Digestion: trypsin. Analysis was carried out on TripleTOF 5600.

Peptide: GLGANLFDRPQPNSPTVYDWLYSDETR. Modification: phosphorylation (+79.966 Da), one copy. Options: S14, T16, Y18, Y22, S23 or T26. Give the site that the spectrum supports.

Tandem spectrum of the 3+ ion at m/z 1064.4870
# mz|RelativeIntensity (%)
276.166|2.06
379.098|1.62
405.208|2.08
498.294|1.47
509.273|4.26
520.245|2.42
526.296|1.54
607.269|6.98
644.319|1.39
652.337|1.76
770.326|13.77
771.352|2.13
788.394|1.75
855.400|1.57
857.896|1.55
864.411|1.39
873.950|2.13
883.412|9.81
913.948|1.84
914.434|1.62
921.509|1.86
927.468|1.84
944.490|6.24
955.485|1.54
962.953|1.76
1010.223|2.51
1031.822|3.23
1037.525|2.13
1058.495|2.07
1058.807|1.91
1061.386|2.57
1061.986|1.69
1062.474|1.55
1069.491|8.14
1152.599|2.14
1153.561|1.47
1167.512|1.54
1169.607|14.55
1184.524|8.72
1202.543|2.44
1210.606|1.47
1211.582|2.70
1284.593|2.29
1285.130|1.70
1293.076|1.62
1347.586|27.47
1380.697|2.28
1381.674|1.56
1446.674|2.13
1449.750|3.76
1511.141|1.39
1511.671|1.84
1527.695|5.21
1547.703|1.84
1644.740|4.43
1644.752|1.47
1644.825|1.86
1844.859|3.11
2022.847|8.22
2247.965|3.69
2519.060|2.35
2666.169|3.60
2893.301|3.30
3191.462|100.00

S14 carries the modification: GLGANLFDRPQPNS[+79.9663]PTVYDWLYSDETR. b14 at 1547.703 and b15 at 1644.752 can be matched with the modification on S14, but not with it on T16. Take y10 at 1347.586, y11 at 1446.674 and b17 at 1844.859: this evidence fits S14 and not Y18. S14 fits y6 at 770.326, y7 at 883.412 and y10 at 1347.586; the alternative, Y22, fails to.

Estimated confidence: confident, 99%
Fragment annotation: precursor 3191.462, y10 1347.586, b11 1169.607, y6 770.326, y7 883.412, y9 1184.524, y16 2022.847, y8 1069.491, y5 607.269, b9 944.490, b6-NH3 509.273, b14-H3PO4 1449.750, y18 2247.965, y21 2666.169, y23 2893.301, precursor-H3PO4^3+ 1031.822, b17 1844.859, b21^2+ 1211.582, y19^2+ 1202.543, y4 520.245, y20 2519.060, b22-NH3^2+ 1284.593, b13 1380.697, b11-NH3 1152.599, y11 1446.674, b17-H3PO4^2+ 873.950, y3 405.208, precursor-H2O^3+ 1058.495, y2 276.166, precursor-NH3^3+ 1058.807, b17-H2O^2+ 913.948, b9-NH3 927.468, b14 1547.703, y16-H3PO4^2+ 962.953, b8 788.394, b19^2+ 1061.986, int PNS[+79.9663] 379.098, b17-NH3^2+ 914.434, b22^2+ 1293.076, b6 526.296, b18-H3PO4^2+ 955.485, y9-NH3 1167.512, y19-H3PO4^2+ 1153.561, b15 1644.752, b16-H2O^2+ 864.411